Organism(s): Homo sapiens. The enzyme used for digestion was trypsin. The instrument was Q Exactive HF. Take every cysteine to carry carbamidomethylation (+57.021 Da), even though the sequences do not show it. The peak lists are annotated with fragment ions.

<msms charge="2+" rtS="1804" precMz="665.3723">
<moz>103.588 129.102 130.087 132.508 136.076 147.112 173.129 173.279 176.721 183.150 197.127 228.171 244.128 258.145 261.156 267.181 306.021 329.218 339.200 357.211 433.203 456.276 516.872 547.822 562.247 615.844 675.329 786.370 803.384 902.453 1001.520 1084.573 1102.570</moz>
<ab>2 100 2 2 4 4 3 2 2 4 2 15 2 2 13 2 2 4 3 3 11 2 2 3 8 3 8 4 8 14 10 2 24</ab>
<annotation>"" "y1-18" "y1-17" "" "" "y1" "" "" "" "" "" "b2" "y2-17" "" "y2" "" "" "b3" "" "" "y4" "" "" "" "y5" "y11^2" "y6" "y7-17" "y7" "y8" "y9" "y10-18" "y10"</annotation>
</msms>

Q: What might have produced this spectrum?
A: VKTVVQLEGDNK
Posterior probability: 99%

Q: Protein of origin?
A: Fatty acid-binding protein, liver (FABP1, P07148), residues 79 to 90; it is shared, with other genes numbering 1.

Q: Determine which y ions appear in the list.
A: y1, y2, y4, y5, y6, y7, y8, y9, y10 and y11.

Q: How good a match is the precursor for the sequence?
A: The expected m/z is 665.3723, making the error +0.1 ppm.

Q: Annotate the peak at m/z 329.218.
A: The ion observed at m/z 329.218 is b3. It represents the first 3 residues (VKT), charge 1+.